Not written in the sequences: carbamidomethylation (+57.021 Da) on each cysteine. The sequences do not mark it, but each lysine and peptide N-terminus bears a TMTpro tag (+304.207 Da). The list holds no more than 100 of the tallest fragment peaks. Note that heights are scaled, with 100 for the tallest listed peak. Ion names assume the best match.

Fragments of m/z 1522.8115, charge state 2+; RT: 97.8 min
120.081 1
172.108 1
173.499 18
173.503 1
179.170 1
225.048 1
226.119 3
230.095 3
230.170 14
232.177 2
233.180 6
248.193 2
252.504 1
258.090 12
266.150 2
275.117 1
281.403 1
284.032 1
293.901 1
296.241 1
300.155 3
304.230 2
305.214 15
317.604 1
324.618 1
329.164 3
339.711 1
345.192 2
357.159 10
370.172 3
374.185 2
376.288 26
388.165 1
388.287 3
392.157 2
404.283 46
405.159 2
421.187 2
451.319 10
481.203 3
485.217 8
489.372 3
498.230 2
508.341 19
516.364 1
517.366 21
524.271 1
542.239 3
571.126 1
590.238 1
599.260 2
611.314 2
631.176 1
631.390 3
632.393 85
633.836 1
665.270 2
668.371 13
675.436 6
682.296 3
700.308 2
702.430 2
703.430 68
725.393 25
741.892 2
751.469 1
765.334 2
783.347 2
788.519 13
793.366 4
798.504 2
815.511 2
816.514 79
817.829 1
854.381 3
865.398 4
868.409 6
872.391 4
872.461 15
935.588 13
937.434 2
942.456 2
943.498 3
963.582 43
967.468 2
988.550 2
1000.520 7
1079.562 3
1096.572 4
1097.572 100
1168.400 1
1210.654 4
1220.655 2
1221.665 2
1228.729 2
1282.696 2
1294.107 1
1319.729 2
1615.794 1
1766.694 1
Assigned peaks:
  451.319 y1 +K
  508.341 y2 +G
  668.371 y3 +C
  725.393 y4 +G
  872.461 y5 +F
  943.498 y6 +A
  1000.520 y7 +G
  1097.572 y8 +P
  1210.654 y9 +I
  404.283 b1 +V
  517.366 b2 +L
  632.393 b3 +D
  703.430 b4 +A
  816.514 b5 +L
  963.582 b6 +F
  1220.655 b8 +PC
  1319.729 b9 +V
  798.504 b5-H2O
  376.288 a1
  489.372 a2
  675.436 a4
  788.519 a5
  935.588 a6
  226.119 internal PGA
  230.095 internal PC-CO
  258.090 internal PC
  300.155 internal LDA
  357.159 internal PCV
  388.165 internal CVQ
  405.159 internal FPC
  485.217 internal PCVQ
  542.239 internal PCVQG
  590.238 internal PGAFGC
  599.260 internal PCVQGG
  120.081 immonium F
  305.214 intact tag
  1221.665 b8 isotope
Sequence: VLDALFPCVQGGTTAIPGAFGCGK, 0.99
Formula: C124[13C]14H220N30[15N]4O38S2; Precursor error: -1.2 ppm; Explained intensity: 81%; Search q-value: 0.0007; Protein match: V-type proton ATPase catalytic subunit A (Atp6v1a, A0A1W2Q641); Protein's organism: Rattus norvegicus; Order not fixed by the main ion series: P7-C8, Q10-A15

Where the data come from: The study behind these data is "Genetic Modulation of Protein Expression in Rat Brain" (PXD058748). Species of origin: Rattus norvegicus. Sample conditions: material: whole brain. Peptides were produced with trypsin as the protease. Tandem mass spectra were obtained on Orbitrap Fusion by means of HCD fragmentation.